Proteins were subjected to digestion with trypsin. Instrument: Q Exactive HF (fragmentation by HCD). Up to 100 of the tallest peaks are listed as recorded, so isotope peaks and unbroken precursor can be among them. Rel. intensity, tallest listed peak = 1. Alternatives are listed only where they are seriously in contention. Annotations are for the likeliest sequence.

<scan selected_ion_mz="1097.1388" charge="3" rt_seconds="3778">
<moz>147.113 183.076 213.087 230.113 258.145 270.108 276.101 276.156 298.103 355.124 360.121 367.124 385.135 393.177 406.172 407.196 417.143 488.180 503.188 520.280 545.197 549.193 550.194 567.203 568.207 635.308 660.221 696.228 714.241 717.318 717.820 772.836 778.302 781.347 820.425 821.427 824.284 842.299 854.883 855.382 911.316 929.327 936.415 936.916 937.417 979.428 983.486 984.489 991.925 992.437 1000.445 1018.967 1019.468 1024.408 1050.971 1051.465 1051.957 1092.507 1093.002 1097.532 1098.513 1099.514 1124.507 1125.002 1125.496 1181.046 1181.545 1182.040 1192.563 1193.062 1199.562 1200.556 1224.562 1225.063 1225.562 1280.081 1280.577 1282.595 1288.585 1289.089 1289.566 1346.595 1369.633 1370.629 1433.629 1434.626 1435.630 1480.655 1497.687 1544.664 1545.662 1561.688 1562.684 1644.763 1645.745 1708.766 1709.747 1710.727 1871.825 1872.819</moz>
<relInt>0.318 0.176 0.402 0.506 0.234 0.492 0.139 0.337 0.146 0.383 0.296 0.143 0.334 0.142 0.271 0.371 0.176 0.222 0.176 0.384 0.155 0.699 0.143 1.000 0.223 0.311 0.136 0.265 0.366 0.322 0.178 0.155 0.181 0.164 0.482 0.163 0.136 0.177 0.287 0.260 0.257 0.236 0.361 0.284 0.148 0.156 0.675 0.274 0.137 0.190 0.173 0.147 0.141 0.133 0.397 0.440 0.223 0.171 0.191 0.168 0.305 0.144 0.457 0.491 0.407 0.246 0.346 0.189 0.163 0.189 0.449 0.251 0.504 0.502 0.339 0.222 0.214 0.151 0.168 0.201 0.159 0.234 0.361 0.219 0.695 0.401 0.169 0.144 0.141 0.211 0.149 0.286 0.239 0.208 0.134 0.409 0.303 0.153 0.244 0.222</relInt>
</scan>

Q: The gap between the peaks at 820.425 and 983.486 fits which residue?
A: The observed gap, 163.061, agrees with the residue mass of tyrosine (Y), 163.063.

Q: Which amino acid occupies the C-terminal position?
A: The residue is lysine (K).

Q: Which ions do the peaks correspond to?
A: [(147.113, "y1 +K"), (276.156, "y2 +E"), (407.196, "y3 +M"), (520.280, "y4 +L"), (635.308, "y5 +D"), (820.425, "y7 +GK"), (983.486, "y8 +Y"), (1199.562, "y10 +TD"), (1346.595, "y11 +M[Oxidation]"), (1433.629, "y12 +S"), (717.318, "y12++"), (1561.688, "y13 +Q"), (781.347, "y13++"), (1708.766, "y14 +F"), (854.883, "y14++"), (1871.825, "y15 +Y"), (936.415, "y15++"), (1000.445, "y16++ +Q"), (1050.971, "y17++ +T"), (1124.507, "y18++ +F"), (1181.046, "y19++ +L"), (1224.562, "y20++ +S"), (1288.585, "y21++ +Q"), (183.076, "b2 +[Gln->pyro-Glu]-QA"), (298.103, "b3 +D"), (355.124, "b4 +G"), (567.203, "b6 +PD"), (714.241, "b7 +M[Oxidation]"), (842.299, "b8 +Q"), (929.327, "b9 +S"), (258.145, "y2-H2O"), (1282.595, "y11-CH4SO"), (1369.633, "y12-CH4SO"), (1497.687, "y13-CH4SO"), (1544.664, "y13-NH3"), (772.836, "y13-NH3++"), (1644.763, "y14-CH4SO"), (991.925, "y16-NH3++"), (1018.967, "y17-CH4SO++"), (1092.507, "y18-CH4SO++"), (1192.563, "y20-CH4SO++"), (1280.081, "y21-NH3++"), (549.193, "b6-H2O"), (696.228, "b7-H2O"), (778.302, "b8-CH4SO"), (824.284, "b8-H2O"), (911.316, "b9-H2O"), (1024.408, "b10-H2O"), (270.108, "a3"), (213.087, "int. PD"), (230.113, "int. TQ"), (276.101, "int. M[Oxidation]Q"), (360.121, "int. PDM[Oxidation]"), (385.135, "int. DGPD"), (393.177, "int. TQY"), (417.143, "int. GPDM[Oxidation]"), (488.180, "int. PDM[Oxidation]Q"), (550.194, "b6-H2O isotope"), (568.207, "b6 isotope"), (717.820, "y12++ isotope"), (821.427, "y7 isotope"), (855.382, "y14++ isotope"), (936.916, "y15++ isotope"), (937.417, "y15++ 2nd isotope"), (984.489, "y8 isotope"), (1019.468, "y17-CH4SO++ isotope"), (1051.465, "y17++ isotope"), (1093.002, "y18-CH4SO++ isotope"), (1125.002, "y18++ isotope"), (1125.496, "y18++ 2nd isotope"), (1181.545, "y19++ isotope"), (1182.040, "y19++ 2nd isotope"), (1193.062, "y20-CH4SO++ isotope"), (1200.556, "y10 isotope"), (1225.063, "y20++ isotope"), (1225.562, "y20++ 2nd isotope"), (1280.577, "y21-NH3++ isotope"), (1289.089, "y21++ isotope"), (1370.629, "y12-CH4SO isotope"), (1434.626, "y12 isotope"), (1435.630, "y12 2nd isotope"), (1545.662, "y13-NH3 isotope"), (1562.684, "y13 isotope"), (1872.819, "y15 isotope")]

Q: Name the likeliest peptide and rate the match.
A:
1. [Gln->pyro-Glu]-QADGPDM[Oxidation]QSLFTQYFQSM[Oxidation]TDYGKDLMEK [near certain]

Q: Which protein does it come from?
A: Apolipoprotein A-II (Apoa2, P09813), residues 24 to 51.